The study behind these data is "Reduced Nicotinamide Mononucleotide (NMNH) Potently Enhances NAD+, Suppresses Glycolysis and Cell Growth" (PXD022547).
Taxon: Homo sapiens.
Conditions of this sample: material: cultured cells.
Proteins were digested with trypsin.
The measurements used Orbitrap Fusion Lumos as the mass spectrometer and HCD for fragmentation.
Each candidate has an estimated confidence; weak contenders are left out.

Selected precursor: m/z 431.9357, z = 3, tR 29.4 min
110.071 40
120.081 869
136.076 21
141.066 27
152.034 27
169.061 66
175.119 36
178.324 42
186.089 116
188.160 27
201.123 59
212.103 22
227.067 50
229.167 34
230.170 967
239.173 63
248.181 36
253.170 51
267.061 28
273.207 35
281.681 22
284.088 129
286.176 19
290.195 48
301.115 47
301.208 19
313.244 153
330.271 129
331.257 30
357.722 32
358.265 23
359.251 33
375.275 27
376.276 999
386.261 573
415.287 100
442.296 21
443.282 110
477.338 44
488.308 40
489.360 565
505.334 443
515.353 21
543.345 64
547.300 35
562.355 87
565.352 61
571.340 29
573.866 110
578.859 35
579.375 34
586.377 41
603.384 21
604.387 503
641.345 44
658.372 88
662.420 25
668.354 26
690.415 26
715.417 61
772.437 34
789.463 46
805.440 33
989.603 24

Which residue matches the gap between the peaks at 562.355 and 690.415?
Observed 128.060, residue mass 128.059, matched to glutamine (Q).

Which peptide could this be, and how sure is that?
FK[+229.1629]GQDLK[+229.1629] [confident]

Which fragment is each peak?
- 376.276: y_1
- 489.360: y_2
- 604.387: y_3
- 789.463: y_5
- 573.866: y_6++
- 505.334: b_2
- 253.170: b_2++
- 562.355: b_3
- 281.681: b_3++
- 690.415: b_4
- 805.440: b_5
- 358.265: y_1-H2O
- 359.251: y_1-NH3
- 586.377: y_3-H2O
- 715.417: y_4-NH3
- 357.722: y_4-H2O++
- 772.437: y_5-NH3
- 565.352: y_6-NH3++
- 488.308: b_2-NH3
- 477.338: a_2
- 662.420: a_4
- 186.089: int. GQ
- 301.115: int. GQD
- 415.287: int. K[+229.1629]G
- 543.345: int. K[+229.1629]GQ
- 658.372: int. K[+229.1629]GQD
- 120.081: Imm-F
- 230.170: tag ion

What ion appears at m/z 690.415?
The annotation at m/z 690.415 is b_4, which stands for the first 4 residues (FKGQ), charge 1+.

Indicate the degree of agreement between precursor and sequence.
A theoretical m/z of 431.9359 puts the error at -0.4 ppm.

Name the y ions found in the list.
y1, y2, y3, y5 and y6.